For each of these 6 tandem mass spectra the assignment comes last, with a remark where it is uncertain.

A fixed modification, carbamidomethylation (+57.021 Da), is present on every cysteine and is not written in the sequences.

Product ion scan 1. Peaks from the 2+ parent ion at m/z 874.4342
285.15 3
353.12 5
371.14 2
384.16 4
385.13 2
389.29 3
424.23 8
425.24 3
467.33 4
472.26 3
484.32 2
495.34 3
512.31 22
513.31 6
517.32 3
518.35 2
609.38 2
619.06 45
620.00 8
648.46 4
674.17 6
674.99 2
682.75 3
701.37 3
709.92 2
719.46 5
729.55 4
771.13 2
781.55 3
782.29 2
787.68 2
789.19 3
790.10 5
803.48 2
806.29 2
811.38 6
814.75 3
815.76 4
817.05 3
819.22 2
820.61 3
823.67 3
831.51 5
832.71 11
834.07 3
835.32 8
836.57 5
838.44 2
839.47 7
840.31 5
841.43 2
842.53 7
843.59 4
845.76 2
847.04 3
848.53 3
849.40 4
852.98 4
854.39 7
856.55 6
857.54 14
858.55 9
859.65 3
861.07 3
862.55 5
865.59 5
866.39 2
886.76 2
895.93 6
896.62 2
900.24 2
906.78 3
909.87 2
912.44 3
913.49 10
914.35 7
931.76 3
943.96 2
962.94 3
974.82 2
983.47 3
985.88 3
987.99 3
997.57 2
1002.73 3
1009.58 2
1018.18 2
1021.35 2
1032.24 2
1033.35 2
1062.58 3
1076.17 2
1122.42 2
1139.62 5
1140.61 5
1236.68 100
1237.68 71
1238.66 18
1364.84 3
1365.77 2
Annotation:
y10: 913.49
y12 +PE: 1139.62
y13 +P: 1236.68
y13++: 619.06
b5: 384.16
b6 +Q: 512.31
b7 +P: 609.38
b9 +PE: 835.32
b6-NH3: 495.34
a4: 285.15
a6: 484.32
b6 isotope: 513.31
y13 isotope: 1237.68
Best candidate: VAAAAQPPEPAADNGAAAR
Posterior probability: 0.85
Modifications: none; Chemical formula: C73H118N24O26; Calculated monoisotopic mass: 1746.8649 Da; Taxon: Chlamydomonas reinhardtii; Measured neutral mass: 1746.854 Da

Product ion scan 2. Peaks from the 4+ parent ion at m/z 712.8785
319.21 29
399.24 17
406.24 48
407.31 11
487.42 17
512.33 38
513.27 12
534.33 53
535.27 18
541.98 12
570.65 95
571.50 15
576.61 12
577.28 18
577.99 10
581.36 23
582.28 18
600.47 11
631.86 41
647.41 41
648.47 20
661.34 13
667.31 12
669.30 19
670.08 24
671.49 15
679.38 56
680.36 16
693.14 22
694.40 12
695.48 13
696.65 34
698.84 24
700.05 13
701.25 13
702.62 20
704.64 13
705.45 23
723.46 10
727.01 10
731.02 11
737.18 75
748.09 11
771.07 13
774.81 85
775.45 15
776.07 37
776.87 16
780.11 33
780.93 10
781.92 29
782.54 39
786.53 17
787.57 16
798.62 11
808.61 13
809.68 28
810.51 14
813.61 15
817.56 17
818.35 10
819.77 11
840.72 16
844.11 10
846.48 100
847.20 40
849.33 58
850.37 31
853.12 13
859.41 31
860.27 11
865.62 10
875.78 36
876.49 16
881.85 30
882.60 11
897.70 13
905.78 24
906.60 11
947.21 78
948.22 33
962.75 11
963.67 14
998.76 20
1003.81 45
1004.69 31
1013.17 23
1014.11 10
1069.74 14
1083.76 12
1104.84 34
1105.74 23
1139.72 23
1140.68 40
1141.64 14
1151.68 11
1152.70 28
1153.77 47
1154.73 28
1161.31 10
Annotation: no ion series assigned
Best candidate: unknown
Measured neutral mass: 2847.485 Da

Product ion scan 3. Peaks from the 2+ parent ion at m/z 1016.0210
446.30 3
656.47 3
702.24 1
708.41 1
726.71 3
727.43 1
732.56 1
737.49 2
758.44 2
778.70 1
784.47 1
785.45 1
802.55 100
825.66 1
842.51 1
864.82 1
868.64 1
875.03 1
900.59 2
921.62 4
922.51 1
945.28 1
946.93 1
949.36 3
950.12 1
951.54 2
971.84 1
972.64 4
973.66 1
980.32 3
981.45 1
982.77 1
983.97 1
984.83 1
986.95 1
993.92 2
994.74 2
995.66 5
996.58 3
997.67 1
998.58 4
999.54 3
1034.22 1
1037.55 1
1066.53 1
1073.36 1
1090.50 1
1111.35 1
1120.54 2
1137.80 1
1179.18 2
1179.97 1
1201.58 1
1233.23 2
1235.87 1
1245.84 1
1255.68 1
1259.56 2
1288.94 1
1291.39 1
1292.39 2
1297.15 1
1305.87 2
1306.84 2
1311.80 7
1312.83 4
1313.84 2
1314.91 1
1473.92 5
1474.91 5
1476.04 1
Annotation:
y11: 995.66
y15: 1305.87
y17 +PA: 1473.92
b16-H2O: 1311.80
y11 isotope: 996.58
y15 isotope: 1306.84
b16-H2O isotope: 1312.83
y17 isotope: 1474.91
Best candidate: AAEGGATPAPAAAPPVGATPASAK
Posterior probability: 0.80
Measured neutral mass: 2030.027 Da

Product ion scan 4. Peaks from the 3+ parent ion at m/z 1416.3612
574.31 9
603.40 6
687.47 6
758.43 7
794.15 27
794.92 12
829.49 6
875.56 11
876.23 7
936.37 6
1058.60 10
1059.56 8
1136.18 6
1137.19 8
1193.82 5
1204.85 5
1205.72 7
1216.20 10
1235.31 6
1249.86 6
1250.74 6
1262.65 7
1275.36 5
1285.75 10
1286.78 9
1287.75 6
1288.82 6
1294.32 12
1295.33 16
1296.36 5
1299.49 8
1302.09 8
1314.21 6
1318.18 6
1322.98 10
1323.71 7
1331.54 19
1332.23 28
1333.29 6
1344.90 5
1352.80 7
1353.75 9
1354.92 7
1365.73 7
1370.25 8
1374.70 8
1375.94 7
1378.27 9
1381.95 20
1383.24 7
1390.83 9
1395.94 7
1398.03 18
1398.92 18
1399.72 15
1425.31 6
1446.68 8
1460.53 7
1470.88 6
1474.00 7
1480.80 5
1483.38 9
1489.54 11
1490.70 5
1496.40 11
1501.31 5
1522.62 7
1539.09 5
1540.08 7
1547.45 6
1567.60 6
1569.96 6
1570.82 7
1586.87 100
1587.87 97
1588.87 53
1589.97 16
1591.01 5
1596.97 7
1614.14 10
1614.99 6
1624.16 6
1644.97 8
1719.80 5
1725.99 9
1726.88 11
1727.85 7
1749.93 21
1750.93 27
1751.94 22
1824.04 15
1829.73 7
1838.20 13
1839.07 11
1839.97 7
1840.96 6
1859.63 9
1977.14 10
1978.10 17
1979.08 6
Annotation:
y6: 574.31
y7 +I: 687.47
y8 +A: 758.43
y11 +NDA: 1058.60
y13 +NI: 1285.75
y16 +PGF: 1586.87
y16++: 794.15
y17 +Y: 1749.93
y17++: 875.56
y20 +GGL: 1977.14
y26++: 1318.18
y27++ +L: 1374.70
b6: 603.40
b12: 1352.80
b15 +FLI: 1725.99
b20++: 1136.18
b23++ +GGL: 1249.86
b24++ +Y: 1331.54
b28++: 1539.09
y11 isotope: 1059.56
y13 isotope: 1286.78
y16 isotope: 1587.87
b15 isotope: 1726.88
y17 isotope: 1750.93
Best candidate: AANKFAPFDQDFFLILDM[+15.9949]AVGGLYPGFNINDAAIAEGAAR
Posterior probability: 0.90
Modifications: oxidation on M18; Chemical formula: C195H288N48O57S; Calculated monoisotopic mass: 4246.0834 Da; Taxon: Chlamydomonas reinhardtii; Measured neutral mass: 4246.062 Da

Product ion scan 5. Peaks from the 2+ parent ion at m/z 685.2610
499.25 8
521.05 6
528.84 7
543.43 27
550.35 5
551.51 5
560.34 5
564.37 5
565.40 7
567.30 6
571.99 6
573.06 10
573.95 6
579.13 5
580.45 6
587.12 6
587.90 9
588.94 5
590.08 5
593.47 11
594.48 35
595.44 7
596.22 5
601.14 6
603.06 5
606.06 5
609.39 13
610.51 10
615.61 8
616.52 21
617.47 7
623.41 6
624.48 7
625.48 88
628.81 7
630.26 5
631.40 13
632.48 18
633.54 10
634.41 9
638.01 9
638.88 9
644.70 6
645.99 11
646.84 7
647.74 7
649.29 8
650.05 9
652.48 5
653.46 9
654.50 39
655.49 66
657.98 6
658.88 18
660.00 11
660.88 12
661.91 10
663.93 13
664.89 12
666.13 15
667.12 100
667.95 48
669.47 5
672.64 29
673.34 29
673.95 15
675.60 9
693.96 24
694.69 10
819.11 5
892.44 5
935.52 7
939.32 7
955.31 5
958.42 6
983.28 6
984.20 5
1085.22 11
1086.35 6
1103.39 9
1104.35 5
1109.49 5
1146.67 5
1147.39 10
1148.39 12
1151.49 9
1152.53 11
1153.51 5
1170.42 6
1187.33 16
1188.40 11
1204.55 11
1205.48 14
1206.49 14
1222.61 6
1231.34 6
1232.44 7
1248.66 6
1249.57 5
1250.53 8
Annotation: no ion series assigned
Best candidate: not identified
Measured neutral mass: 1368.507 Da

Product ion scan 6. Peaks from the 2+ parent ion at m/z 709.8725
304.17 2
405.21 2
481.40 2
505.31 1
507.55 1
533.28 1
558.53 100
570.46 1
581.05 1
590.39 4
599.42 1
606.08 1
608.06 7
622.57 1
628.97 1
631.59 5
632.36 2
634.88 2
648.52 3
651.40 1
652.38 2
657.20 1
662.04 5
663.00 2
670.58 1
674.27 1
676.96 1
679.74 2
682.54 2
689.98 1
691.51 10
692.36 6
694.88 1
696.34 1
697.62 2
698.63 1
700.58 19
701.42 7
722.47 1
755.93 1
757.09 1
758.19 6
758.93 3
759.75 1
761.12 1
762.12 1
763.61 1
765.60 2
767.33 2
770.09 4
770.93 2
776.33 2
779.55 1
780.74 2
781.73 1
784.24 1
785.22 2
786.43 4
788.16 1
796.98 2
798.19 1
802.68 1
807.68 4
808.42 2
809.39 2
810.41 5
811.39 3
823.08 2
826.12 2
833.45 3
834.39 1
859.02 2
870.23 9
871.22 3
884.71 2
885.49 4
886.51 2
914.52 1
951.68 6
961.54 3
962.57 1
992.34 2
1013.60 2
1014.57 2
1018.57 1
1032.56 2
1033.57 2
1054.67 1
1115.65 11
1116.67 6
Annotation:
y9: 961.54
y11 +PG: 1115.65
y11++: 558.53
y12++ +V: 608.06
y9 isotope: 962.57
y11 isotope: 1116.67
Best candidate: GFVPGPYPVMGIGK
Posterior probability: 0.40
Measured neutral mass: 1417.730 Da

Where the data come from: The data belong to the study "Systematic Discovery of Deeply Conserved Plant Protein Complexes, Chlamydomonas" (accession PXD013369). Sample: Chlamydomonas reinhardtii. Digestion enzyme: trypsin. Fragment tolerance: 0.5 m/z.